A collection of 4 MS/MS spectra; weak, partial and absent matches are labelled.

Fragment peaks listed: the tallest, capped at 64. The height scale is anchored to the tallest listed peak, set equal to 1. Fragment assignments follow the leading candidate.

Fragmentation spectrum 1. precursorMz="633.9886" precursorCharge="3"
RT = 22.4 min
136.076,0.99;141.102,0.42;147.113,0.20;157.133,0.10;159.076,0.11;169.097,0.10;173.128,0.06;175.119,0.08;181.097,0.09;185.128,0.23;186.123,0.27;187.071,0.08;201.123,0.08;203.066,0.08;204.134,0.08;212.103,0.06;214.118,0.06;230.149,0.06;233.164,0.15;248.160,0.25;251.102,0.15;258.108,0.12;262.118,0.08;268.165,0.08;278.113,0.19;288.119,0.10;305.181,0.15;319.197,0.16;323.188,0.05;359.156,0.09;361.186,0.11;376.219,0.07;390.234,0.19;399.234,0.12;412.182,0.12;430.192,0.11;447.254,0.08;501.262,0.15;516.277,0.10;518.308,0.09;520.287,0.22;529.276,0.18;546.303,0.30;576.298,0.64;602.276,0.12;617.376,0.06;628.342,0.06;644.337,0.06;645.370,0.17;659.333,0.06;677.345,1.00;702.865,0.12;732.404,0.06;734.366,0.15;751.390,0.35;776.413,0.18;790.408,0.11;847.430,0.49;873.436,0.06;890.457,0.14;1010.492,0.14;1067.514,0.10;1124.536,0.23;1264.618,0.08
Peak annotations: 147.113 y1+ | 248.160 y2+ | 319.197 y3+ | 390.234 y4+ | 576.298 y6+ | 677.345 y7+ | 776.413 y8+ | 890.457 y9+ | 186.123 b1+ | 399.234 b3+ | 546.303 b4+ | 645.370 b5+ | 323.188 b5++ | 732.404 b6+ | 847.430 b7+ | 1010.492 b8+ | 1124.536 b9+ | 230.149 y2-H2O+ | 501.262 y5-H2O+ | 659.333 y7-H2O+ | 873.436 y9-NH3+ | 268.165 b2-NH3+ | 529.276 b4-NH3+ | 628.342 b5-NH3+ | 518.308 a4+ | 617.376 a5+ | 159.076 internal TG | 173.128 internal VT-CO | 187.071 internal GE | 201.123 internal VT | 203.066 internal SD | 214.118 internal VN | 258.108 internal GEA | 262.118 internal NF | 278.113 internal YN | 288.119 internal TGE | 359.156 internal TGEA | 361.186 internal VNF | 136.076 imm Y
Peptide candidates: {"(cam)-KVNFVSDYNVTGEAATK": "60%", "K(cam)VNFVSDYNVTGEAATK": "30%"}
Measured neutral mass: 1898.944 Da

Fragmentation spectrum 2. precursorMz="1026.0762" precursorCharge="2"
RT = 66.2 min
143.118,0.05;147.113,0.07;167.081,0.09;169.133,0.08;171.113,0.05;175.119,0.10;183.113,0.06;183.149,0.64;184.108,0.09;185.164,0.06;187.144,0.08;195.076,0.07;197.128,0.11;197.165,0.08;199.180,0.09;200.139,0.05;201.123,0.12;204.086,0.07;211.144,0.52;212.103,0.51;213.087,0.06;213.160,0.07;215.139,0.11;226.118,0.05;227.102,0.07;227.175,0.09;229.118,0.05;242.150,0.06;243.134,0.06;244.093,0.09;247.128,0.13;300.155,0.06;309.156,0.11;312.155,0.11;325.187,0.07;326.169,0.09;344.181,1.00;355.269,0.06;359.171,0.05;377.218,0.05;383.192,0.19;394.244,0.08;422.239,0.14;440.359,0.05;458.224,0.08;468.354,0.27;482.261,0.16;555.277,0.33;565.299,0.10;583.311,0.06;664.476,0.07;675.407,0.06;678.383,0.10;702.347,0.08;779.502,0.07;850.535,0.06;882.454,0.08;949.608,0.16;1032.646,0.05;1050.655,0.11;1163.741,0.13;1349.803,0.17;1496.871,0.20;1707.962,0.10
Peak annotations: 247.128 y2+ | 344.181 y3+ | 458.224 y4+ | 555.277 y5+ | 702.347 y6+ | 355.269 b3+ | 468.354 b4+ | 664.476 b6+ | 779.502 b7+ | 850.535 b8+ | 949.608 b9+ | 1050.655 b10+ | 1163.741 b11+ | 1349.803 b13+ | 675.407 b13++ | 1496.871 b14+ | 1707.962 b16+ | 229.118 y2-H2O+ | 326.169 y3-H2O+ | 1032.646 b10-H2O+ | 440.359 a4+ | 300.155 internal IAD | 309.156 internal PNP | 312.155 internal PVD | 325.187 internal NPI | 359.171 internal FPN | 383.192 internal PVDA | 422.239 internal PNPI | 482.261 internal PVDAV | 583.311 internal PVDAVT
Peptide candidates: {"KLLLPVDAVTIADFPNPID": "99%"}
Intensity explained: 51% | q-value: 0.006 | Measured neutral mass: 2050.138 Da | Order not fixed by the main ion series: K1-L3, P5-V6, A12-D13, I18-D19

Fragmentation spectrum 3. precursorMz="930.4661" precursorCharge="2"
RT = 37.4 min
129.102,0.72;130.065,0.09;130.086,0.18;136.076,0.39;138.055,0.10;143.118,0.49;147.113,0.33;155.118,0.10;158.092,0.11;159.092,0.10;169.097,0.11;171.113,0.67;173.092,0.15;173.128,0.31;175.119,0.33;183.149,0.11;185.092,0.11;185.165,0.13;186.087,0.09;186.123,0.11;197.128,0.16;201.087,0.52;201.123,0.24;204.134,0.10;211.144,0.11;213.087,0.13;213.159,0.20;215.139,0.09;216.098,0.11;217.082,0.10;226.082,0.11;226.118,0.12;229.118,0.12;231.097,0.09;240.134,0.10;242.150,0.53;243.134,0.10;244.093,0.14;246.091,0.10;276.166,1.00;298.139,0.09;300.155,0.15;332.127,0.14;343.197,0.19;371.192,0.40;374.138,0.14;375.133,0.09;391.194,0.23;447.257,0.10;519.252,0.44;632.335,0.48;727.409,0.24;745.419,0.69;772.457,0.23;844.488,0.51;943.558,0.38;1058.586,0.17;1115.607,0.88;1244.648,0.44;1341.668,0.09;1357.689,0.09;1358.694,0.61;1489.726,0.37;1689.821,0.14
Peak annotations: 175.119 y1+ | 276.166 y2+ | 391.194 y3+ | 519.252 y4+ | 632.335 y5+ | 745.419 y6+ | 844.488 y7+ | 943.558 y8+ | 1058.586 y9+ | 1115.607 y10+ | 1244.648 y11+ | 1358.694 y12+ | 1489.726 y13+ | 1689.821 y15+ | 171.113 b2+ | 242.150 b3+ | 371.192 b4+ | 1341.668 b13+ | 158.092 y1-NH3+ | 727.409 y6-H2O+ | 143.118 a2+ | 343.197 a4+ | 173.092 internal AE-CO | 185.165 internal VL-CO | 201.087 internal AE | 213.159 internal VL | 216.098 internal NE-CO | 217.082 internal N(deam)T | 226.082 internal NE-H2O | 244.093 internal NE | 246.091 internal MN | 300.155 internal VAE | 332.127 internal AEM | 375.133 internal EMN
Peptide candidates: {"AVAEMNEGDVVLLQN(deam)TR": "99%"}
Intensity explained: 70% | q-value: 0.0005 | Measured neutral mass: 1858.918 Da | Order not fixed by the main ion series: A1-V2

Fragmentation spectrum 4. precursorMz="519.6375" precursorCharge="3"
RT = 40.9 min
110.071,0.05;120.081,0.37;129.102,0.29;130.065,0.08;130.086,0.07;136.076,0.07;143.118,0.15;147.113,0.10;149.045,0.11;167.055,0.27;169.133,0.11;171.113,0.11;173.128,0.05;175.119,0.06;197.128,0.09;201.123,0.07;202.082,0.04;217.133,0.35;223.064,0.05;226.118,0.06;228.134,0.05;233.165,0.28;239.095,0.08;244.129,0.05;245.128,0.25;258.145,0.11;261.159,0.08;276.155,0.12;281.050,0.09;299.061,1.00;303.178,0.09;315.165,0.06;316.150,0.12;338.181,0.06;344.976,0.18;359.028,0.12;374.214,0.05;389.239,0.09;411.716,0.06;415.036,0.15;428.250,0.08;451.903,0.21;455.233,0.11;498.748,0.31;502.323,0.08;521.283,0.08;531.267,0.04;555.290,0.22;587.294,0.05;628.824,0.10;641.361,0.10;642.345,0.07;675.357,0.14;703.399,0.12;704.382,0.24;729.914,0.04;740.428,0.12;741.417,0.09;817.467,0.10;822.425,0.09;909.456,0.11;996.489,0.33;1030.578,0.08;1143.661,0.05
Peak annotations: 147.113 y1+ | 276.155 y2+ | 389.239 y3+ | 502.323 y4+ | 704.382 y6+ | 817.467 y7+ | 1030.578 y9+ | 1143.661 y10+ | 171.113 b2+ | 641.361 b6+ | 740.428 b7+ | 129.102 y1-H2O+ | 130.086 y1-NH3+ | 143.118 a2+ | 258.145 a3+
Peptide candidates: {"VADKLNVISN(deam)LLEK": "95%"}
Intensity explained: 21% | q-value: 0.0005 | Measured neutral mass: 1555.891 Da | Order not fixed by the main ion series: V1-A2, D3-K4, S9-N10

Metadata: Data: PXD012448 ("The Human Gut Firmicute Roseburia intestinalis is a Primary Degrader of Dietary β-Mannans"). In terms of species, the sample is from Roseburia intestinalis L1-82. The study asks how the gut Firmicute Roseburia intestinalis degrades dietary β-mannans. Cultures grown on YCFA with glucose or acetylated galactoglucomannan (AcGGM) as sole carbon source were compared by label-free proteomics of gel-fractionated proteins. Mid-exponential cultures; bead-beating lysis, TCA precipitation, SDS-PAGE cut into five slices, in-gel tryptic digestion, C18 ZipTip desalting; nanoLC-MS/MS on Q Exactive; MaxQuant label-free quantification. The digesting enzyme was trypsin. Measured on Q Exactive (HCD).